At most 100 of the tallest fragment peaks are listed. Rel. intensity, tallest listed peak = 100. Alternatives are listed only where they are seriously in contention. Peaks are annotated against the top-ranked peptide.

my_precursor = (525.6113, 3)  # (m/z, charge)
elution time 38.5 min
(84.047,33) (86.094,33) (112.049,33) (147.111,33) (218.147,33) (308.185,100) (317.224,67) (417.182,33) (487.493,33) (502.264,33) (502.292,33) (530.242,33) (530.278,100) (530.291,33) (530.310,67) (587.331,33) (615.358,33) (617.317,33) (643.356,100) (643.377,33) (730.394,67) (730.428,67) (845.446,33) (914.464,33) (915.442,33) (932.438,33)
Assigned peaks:
147.111	y1
218.147	y2
317.224	y3
845.446	y8
530.278	b4
643.356	b5
730.394	b6
914.464	y9-18
915.442	y9-17
86.094	L/I immonium
Likeliest peptide: MREIISDGNELVAK [90%]
Molecular formula: C66H115N19O23S
Theoretical neutral mass: 1573.8134 Da
Explained intensity: 44%

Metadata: Conditions of this sample: organism: Helicobacter pylori. Proteolytic enzyme: trypsin.